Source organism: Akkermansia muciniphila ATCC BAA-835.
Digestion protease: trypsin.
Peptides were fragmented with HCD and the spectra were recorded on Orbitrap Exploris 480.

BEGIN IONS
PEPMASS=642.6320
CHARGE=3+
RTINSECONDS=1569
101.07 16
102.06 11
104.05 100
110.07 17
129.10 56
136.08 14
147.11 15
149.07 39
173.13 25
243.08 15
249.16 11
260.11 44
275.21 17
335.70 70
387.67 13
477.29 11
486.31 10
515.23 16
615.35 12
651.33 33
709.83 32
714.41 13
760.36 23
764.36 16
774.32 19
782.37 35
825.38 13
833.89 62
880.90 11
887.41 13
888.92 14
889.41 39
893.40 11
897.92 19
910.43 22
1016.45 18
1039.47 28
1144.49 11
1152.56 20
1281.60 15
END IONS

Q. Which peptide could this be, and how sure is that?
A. MQFTHEIEQMC[Propionamide]CVKK (90%)

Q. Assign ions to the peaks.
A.
147.11	y1
275.21	y2
477.29	y4
651.33	y5
782.37	y6
910.43	y7
1039.47	y8
1152.56	y9
1281.60	y10
709.83	y11^2
760.36	y12^2
833.89	y13^2
897.92	y14^2
260.11	b2
774.32	b6
387.67	b6^2
887.41	b7
1016.45	b8
129.10	y1-H2O
893.40	y7-NH3
825.38	y13-NH3^2
888.92	y14-H2O^2
889.41	y14-NH3^2
243.08	b2-NH3
515.23	int. FTHE
101.07	immonium Q
102.06	immonium E
104.05	immonium M
110.07	immonium H

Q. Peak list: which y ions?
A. y1, y2, y4, y5, y6, y7, y8, y9, y10, y11, y12, y13 and y14.

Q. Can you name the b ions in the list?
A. b2, b6, b7 and b8.

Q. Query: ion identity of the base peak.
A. The ion immonium M accounts for m/z 104.05: the immonium ion of methionine.